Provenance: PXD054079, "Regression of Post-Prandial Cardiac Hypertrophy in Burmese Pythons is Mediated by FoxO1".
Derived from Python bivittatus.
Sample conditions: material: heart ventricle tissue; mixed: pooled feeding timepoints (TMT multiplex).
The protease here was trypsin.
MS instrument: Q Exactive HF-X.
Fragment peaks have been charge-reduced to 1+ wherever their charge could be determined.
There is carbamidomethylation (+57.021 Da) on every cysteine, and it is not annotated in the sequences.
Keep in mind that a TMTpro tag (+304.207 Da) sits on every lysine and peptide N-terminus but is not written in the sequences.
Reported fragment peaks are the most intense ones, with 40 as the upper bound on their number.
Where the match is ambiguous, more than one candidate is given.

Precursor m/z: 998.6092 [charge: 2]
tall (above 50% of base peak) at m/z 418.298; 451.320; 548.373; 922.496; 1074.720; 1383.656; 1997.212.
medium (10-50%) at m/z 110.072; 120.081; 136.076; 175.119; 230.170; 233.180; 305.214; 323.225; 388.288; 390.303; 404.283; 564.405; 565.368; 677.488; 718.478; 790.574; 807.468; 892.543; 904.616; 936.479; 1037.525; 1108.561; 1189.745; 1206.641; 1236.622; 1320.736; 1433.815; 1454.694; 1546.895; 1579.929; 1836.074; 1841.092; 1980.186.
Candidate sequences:
#1 IFQNN[Deamidated]GLNLLLK, confident, 99%
Molecular formula: C80[13C]14H156N18[15N]4O24; Theoretical neutral mass: 1995.2014 Da; Explained intensity: 46%; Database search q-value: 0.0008; Protein match: Protein unc-45 homolog B (UNC45B, A0A9F2WF69); Residues: 173-184; Stretches of unproven order: Q3-N4, G6-L7
Identified fragments: y1 = 451.320, y2 = 564.405, y3 = 677.488, y4 = 790.574, y5 = 904.616, y7 = 1074.720, y8 = 1189.745, b1 = 418.298, b2 = 565.368, b4 = 807.468, b5 = 922.496, b8 = 1206.641, a1 = 390.303, imm F = 120.081, intact tag = 305.214